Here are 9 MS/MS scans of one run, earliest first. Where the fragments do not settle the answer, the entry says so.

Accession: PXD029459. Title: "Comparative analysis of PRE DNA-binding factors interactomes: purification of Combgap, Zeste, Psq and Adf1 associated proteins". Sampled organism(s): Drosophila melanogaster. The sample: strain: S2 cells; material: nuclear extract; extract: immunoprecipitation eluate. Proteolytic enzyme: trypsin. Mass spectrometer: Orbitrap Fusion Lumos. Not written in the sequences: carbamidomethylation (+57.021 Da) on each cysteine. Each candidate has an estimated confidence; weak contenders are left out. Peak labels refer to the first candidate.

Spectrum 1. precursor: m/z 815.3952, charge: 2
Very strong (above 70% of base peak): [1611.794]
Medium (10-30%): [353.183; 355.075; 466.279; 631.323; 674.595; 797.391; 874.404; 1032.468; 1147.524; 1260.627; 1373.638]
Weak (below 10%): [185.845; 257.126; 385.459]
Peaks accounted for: y6 631.323, y9 +GGE 874.404, y11 +SA 1032.468, y14 +LLD 1373.638, b2 +QQ 257.126, b3-NH3 353.183
Candidates:
#1 QQLLDSAGGEPSASNR | 0.90

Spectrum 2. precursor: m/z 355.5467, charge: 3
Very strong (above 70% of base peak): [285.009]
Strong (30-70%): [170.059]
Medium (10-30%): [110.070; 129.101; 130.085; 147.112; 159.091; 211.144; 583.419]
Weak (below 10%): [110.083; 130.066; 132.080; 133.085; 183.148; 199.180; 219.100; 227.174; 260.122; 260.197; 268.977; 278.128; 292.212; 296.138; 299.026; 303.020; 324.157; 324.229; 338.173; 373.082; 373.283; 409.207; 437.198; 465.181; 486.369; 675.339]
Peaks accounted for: y1 +K 147.112, y2 +I 260.197, y3 +L 373.283, y4 +L 486.369, y5 +P 583.419, y5++ 292.212, y1-H2O 129.101, y1-NH3 130.085, internal-GTH 296.138, internal-PLL 324.229, H immonium 110.070, W immonium 159.091
Candidates:
#1 WGTHPLLIK | 0.99

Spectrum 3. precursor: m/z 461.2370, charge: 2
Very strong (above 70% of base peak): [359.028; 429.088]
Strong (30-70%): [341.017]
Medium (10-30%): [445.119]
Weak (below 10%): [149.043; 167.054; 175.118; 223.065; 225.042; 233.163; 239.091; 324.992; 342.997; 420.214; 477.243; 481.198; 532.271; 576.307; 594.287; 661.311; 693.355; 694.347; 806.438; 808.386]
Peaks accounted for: y1 +R 175.118, y4 +ELD 532.271, y5 +E 661.311, y6 +F 808.386, a2 233.163
Candidates:
#1 LFEELDR | 0.90
Apparently also in the isolation window: DVHEIVLVGGSTR, 3+, precursor 461.25. Ions: y5 477.243, y6 576.307, b5 594.287, b6 693.355, b7 806.438

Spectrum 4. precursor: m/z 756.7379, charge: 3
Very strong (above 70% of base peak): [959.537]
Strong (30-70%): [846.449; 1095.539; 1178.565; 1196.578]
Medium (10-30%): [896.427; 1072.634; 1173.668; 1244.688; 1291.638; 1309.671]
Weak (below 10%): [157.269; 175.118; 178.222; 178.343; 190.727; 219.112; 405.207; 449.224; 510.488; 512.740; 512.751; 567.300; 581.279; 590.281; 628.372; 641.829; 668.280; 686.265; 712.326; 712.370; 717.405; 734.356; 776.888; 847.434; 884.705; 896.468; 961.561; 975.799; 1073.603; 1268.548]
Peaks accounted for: y6 717.405, y7 +E 846.449, y8 +L 959.537, y9 +I 1072.634, y10 +T 1173.668, y11 +A 1244.688, b5 567.300, b7++ +NQ 405.207, b8 +S 896.427, b9++ +Q 512.751, b10 +A 1095.539, b11 +T 1196.578, b12 +I 1309.671, b11-H2O 1178.565, b11-NH3++ 590.281, b12-H2O 1291.638
Candidates:
#1 KPFGHNQSQATILEENTILK | 0.90

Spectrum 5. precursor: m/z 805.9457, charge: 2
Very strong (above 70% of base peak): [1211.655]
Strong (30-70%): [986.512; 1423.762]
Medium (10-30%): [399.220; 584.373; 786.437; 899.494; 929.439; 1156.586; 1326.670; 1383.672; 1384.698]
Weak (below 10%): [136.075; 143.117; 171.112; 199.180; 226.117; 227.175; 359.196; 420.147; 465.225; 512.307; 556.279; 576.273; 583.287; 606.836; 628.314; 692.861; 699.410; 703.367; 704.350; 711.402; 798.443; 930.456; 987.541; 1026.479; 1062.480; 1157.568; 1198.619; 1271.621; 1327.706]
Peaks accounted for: y6 711.402, y9 +STS 986.512, y11 +GI 1156.586, y12 +D 1271.621, y13 +L 1384.698, y13++ 692.861, b2 +LL 227.175, b5 +LDG 512.307, a2 199.180, internal-LLDG 399.220
Candidates:
#1 LLLDGISTSQASHLR | 0.90

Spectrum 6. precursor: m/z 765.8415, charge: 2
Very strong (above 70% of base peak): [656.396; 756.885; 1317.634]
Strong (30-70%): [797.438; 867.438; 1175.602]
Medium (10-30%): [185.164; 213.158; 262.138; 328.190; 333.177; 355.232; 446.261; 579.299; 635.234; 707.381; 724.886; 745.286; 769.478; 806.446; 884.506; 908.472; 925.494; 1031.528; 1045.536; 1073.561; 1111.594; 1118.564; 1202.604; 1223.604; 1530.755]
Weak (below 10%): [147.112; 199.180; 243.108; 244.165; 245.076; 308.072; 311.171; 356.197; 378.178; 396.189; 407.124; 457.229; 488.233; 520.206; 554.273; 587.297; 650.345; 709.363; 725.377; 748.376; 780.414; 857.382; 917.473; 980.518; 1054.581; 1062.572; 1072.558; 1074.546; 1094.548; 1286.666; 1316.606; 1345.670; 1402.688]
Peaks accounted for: y1 +K 147.112, y3 +CA 378.178, y6 +FLA 709.363, y7 +A 780.414, y8 +S 867.438, y9 +I 980.518, y10 +N 1094.548, y11 +E 1223.604, b2 +CM[Oxidation] 308.072
Candidates:
#1 CM[Oxidation]ENISAFLACAK | 0.90

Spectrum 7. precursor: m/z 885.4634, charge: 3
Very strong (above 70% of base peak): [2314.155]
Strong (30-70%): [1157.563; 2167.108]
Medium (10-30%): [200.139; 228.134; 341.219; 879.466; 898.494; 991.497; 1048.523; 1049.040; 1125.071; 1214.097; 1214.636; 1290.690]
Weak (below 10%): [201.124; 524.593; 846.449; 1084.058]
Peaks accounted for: y11 1290.690, y20 2167.108, y20++ 1084.058, y21 +F 2314.155, y21++ 1157.563, b2 +NL 228.134, b3 +L 341.219, b19++ 1048.523, a2 200.139, p-H2O+++ 879.466
Candidates:
#1 NLLFADADGATKFPDYDKLEVALK | 0.60

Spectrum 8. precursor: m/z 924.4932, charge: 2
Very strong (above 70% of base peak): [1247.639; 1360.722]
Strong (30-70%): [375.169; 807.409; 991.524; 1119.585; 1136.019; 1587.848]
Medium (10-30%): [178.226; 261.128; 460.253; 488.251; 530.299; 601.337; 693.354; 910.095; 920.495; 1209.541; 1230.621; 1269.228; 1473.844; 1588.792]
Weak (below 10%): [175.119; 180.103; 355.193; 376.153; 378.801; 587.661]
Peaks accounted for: y1 +R 175.119, y4 +NQL 530.299, y5 +Y 693.354, y6 +N 807.409, y7 +L 920.495, y8 +A 991.524, y9 +Q 1119.585, y10 +Q 1247.639, y11 +L 1360.722, y13 +NL 1587.848, b2 +IM[Oxidation] 261.128, b3 +N 375.169, b4 +L 488.251, b5 +L 601.337, y10-NH3 1230.621, a4 460.253
Candidates:
#1 IM[Oxidation]NLLQQALNYNQLR | 0.99

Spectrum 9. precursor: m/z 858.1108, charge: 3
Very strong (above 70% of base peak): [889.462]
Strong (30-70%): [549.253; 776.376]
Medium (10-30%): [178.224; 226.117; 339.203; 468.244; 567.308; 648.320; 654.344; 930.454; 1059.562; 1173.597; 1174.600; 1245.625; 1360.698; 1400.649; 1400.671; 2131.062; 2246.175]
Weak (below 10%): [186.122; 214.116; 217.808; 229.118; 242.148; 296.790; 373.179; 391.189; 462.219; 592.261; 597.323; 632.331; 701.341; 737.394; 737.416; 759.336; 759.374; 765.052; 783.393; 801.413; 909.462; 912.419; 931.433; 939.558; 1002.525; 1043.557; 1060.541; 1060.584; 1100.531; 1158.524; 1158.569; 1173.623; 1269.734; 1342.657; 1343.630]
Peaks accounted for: y3 +EDK 391.189, y4 +A 462.219, y5 +S 549.253, y6 +V 648.320, y7 +Q 776.376, y8 +L 889.462, y10 +GI 1059.562, y11 +N 1173.623, y15++ 801.413, b7 737.416, y13-NH3 1342.657, y17-H2O++ 909.462, internal-IPQ 339.203, internal-PQIE 468.244, internal-PQIEVS 654.344
Candidates:
#1 GIPQIEVSFEIDANGILQVSAEDK | 0.90